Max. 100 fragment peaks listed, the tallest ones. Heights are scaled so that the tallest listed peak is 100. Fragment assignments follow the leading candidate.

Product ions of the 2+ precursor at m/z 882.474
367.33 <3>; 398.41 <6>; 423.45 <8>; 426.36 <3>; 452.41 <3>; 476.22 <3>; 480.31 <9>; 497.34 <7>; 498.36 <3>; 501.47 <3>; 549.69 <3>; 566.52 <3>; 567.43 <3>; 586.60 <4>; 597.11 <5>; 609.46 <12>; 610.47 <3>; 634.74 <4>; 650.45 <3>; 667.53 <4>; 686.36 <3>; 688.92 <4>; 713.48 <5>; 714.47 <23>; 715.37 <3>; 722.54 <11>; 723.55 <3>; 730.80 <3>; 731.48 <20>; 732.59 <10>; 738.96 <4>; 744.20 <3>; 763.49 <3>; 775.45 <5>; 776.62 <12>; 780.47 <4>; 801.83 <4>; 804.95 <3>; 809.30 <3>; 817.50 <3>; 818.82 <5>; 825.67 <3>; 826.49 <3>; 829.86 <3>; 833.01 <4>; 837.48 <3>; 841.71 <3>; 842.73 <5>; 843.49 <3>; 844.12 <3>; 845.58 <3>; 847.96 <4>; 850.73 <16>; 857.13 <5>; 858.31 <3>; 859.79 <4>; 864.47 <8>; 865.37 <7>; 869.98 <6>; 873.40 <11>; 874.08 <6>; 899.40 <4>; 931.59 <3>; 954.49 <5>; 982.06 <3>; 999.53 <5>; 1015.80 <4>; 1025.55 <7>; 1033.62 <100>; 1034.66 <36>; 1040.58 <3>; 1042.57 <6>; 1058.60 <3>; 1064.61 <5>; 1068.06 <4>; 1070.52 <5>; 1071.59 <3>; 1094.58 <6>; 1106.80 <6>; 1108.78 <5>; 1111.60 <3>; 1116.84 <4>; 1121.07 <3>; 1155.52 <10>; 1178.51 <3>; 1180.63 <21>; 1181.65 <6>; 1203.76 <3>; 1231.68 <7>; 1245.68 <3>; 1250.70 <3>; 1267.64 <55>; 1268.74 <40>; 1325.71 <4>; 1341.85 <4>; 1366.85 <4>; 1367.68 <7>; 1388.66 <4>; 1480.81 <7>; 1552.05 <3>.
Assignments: {"b(4)+": 398.41, "y(3)+": 423.45, "b(5)-NH3+": 480.31, "b(5)+": 497.34, "b(5)+ iso1": 498.36, "b(6)-H2O+": 566.52, "b(6)-NH3+": 567.43, "y(4)+": 609.46, "y(4)+ iso1": 610.47, "b(7)-H2O+": 713.48, "b(7)-NH3+": 714.47, "b(7)-NH3+ iso1": 715.37, "y(5)+": 722.54, "y(5)+ iso1": 723.55, "b(7)+": 731.48, "b(7)+ iso1": 732.59, "y(13)++": 776.62, "parent-H2O++": 873.40, "b(10)-NH3+": 1025.55, "y(8)+": 1033.62, "y(8)+ iso1": 1034.66, "b(10)+": 1042.57, "b(11)+": 1155.52, "y(9)+": 1180.63, "y(9)+ iso1": 1181.65, "y(10)-NH3+": 1250.70, "y(10)+": 1267.64, "y(10)+ iso1": 1268.74, "b(12)+": 1341.85, "y(11)+": 1366.85, "y(12)+": 1480.81}
Sequence: VLANVSM(ox)PDVLWYLK [99%]
Modifications: oxidation on M7; Calculated monoisotopic mass: 1762.9328 Da; Explained intensity: 61%; Neutral mass: 1762.933 Da

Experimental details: The study's record names Bathymodiolus thermophilus and Bathymodiolus azoricus. Sample details: material: gill tissue. The sample was digested using trypsin. Low-resolution MS/MS; allow 0.5 m/z on fragment masses.